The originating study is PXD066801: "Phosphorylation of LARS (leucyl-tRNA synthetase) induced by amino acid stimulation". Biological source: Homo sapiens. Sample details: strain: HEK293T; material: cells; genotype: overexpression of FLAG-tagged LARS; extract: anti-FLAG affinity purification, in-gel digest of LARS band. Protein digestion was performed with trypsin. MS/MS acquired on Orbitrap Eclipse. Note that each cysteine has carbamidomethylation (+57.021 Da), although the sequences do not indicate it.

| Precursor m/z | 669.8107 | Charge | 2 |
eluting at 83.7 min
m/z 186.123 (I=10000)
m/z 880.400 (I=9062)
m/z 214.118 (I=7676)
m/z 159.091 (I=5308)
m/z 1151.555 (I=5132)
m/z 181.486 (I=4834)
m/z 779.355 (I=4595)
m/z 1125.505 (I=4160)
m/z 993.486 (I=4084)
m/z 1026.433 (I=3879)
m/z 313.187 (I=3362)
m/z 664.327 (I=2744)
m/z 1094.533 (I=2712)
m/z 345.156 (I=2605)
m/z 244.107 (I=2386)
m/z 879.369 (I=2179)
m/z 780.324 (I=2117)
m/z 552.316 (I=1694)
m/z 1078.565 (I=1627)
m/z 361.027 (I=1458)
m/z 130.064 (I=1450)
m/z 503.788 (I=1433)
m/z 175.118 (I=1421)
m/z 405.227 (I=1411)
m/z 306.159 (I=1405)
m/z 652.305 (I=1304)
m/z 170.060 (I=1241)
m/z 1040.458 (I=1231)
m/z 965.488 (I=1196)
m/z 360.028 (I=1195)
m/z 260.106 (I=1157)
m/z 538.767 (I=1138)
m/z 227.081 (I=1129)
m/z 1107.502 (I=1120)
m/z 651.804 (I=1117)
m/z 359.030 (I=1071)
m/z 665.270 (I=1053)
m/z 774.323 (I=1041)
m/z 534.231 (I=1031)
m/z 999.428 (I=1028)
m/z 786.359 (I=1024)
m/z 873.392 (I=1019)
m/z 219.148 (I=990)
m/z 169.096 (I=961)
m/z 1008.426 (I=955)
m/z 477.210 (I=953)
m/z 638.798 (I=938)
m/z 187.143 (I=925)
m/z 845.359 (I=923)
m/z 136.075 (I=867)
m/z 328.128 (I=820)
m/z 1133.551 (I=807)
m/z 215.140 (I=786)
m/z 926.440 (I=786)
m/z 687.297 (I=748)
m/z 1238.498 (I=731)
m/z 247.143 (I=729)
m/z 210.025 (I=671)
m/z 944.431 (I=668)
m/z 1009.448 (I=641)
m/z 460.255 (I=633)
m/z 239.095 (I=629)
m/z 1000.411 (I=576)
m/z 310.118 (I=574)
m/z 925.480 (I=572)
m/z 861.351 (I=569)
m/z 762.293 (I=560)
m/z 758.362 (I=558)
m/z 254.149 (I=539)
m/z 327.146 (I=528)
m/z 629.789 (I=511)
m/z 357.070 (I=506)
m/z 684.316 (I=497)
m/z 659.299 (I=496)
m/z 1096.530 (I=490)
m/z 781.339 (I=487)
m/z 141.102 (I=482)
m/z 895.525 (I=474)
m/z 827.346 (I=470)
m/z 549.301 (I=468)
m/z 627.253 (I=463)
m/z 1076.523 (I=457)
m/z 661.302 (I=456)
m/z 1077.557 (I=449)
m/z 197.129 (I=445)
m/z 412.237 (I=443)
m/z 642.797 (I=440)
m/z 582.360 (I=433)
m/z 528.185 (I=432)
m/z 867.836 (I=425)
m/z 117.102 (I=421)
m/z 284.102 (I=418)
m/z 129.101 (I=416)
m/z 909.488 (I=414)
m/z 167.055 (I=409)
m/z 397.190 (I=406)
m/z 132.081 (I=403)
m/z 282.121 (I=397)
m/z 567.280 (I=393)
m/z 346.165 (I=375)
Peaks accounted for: 477.210: y(4)+; 534.231: y(5)+; 665.270: y(6)+; 879.369: y(8)+; 1026.433: y(9)+; 1125.505: y(10)+; 214.118: b(2)+; 313.187: b(3)+; 460.255: b(4)+; 762.293: y(7)-H2O+; 861.351: y(8)-H2O+; 1008.426: y(9)-H2O+; 1107.502: y(10)-H2O+; 186.123: a(2)+; 661.302: p-NH3++; 282.121: int. GHS; 136.075: Imm-Y
Leading candidate: NVVFVDMGHSAY
How sure: firm
Elemental formula: C60H87N15O18S
Calculated monoisotopic mass: 1337.6074 Da
Backbone bonds with an ion: 6 of 11
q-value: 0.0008
Protein: Heat shock 70 kDa protein 4 (HSPA4, P34932)
Species: Homo sapiens
Peptide ends: one end was not made by the enzyme